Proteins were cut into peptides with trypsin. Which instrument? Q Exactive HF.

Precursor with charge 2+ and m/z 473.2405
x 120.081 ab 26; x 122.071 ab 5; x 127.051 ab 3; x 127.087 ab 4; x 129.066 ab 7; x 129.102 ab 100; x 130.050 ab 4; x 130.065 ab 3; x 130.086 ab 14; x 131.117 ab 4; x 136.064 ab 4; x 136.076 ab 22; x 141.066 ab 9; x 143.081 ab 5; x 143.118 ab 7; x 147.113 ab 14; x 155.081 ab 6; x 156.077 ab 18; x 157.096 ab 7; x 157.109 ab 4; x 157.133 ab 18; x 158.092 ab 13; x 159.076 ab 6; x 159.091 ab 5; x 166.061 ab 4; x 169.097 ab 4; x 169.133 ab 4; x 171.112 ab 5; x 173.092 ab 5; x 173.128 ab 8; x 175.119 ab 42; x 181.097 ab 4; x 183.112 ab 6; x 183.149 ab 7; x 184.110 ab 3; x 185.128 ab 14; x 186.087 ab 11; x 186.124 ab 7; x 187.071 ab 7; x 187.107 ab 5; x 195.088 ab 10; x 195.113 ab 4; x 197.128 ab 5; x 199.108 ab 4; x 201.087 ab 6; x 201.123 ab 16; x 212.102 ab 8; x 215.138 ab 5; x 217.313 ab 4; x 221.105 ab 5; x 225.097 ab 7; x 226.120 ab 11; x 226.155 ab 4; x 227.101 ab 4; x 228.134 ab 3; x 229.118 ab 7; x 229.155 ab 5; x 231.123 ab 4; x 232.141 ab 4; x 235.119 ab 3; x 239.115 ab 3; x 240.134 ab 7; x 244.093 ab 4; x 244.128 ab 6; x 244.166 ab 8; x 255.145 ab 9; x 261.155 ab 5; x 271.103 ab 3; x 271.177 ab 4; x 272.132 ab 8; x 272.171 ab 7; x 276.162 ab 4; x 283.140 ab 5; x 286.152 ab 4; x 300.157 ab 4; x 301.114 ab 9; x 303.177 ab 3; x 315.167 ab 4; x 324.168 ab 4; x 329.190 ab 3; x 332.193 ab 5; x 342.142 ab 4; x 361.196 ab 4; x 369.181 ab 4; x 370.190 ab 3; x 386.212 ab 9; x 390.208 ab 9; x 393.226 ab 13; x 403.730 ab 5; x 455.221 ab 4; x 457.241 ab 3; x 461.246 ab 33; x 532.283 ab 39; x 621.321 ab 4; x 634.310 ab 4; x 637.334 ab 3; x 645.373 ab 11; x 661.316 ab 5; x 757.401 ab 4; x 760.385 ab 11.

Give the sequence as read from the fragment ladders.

The precursor ion (m/z 473.2405, charge 2+) has a neutral mass of 944.466 Da.

y series, C-terminal residue first, counted from water plus a proton (19.018):
y1 175.119: +156.101 = R
y2 232.141: +57.022 = G
y3 303.177: +71.036 = A
y4 390.208: +87.031 = S
y5 461.246: +71.038 = A
y6 532.283: +71.037 = A
y7 645.373: +113.090 = L/I
Between the last y ion and the whole peptide (MH+): 300.10 = a gap, left open

The b ladder begins at 1.007 (a proton) and is read from the N-terminus:
b ion 186.087: +185.080 = a gap that could be A + N, or G + Q
b ion 301.114: +115.027 = D

Putting the steps together: {185.080}DLAASAGR. This is not a full sequence. Mass does not tell L from I, so L stands for either.

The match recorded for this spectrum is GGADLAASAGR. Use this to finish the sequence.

GGA weighs 185.080, for the gap of 185.080.
Peptide mass: 944.468 Da (calculated).

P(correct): 0.99
Fragment annotation: 175.119 is y1 | 232.141 is y2 | 303.177 is y3 | 390.208 is y4 | 461.246 is y5 | 231.123 is y5^2 | 532.283 is y6 | 645.373 is y7 | 186.087 is b3 | 301.114 is b4 | 157.109 is y1-H2O | 286.152 is y3-NH3 | 158.092 is a3 | 244.093 is int GAD | 300.157 is int ADL